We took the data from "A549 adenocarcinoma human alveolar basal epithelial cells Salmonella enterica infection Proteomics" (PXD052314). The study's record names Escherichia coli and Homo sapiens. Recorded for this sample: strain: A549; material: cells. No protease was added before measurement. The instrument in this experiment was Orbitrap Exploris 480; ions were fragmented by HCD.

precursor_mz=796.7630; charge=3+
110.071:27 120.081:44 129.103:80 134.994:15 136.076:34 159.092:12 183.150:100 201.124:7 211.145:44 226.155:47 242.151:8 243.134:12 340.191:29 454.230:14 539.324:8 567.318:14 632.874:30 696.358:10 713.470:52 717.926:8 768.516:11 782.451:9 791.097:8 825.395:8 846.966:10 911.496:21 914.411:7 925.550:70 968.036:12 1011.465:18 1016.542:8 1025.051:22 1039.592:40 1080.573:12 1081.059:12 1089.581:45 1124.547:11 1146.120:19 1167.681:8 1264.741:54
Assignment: PLENLEEEGLPKNPDLRIAQL
Confidence: very strong
Mods: none; Mass error: -1.0 ppm; Cleavages seen: 14 of 20; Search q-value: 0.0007; Protein match: 26S proteasome non-ATPase regulatory subunit 6 (PSMD6, Q15008); Residues: 2-22; Observed mass: 2387.267 Da
Assignments:
* 713.47 = y6
* 925.55 = y8
* 1039.59 = y9
* 1167.68 = y10
* 1264.74 = y11
* 632.87 = y11++
* 717.93 = y13++
* 782.45 = y14++
* 846.97 = y15++
* 911.50 = y16++
* 968.04 = y17++
* 1025.05 = y18++
* 1089.58 = y19++
* 1146.12 = y20++
* 211.15 = b2
* 340.19 = b3
* 454.23 = b4
* 567.32 = b5
* 696.36 = b6
* 825.40 = b7
* 1011.47 = b9
* 1124.55 = b10
* 242.15 = y2-H2O
* 243.13 = y2-NH3
* 1016.54 = y18-NH3++
* 1080.57 = y19-H2O++
* 1081.06 = y19-NH3++
* 183.15 = a2
* 539.32 = a5
* 791.10 = prec-NH3+++
* 226.16 = internal PK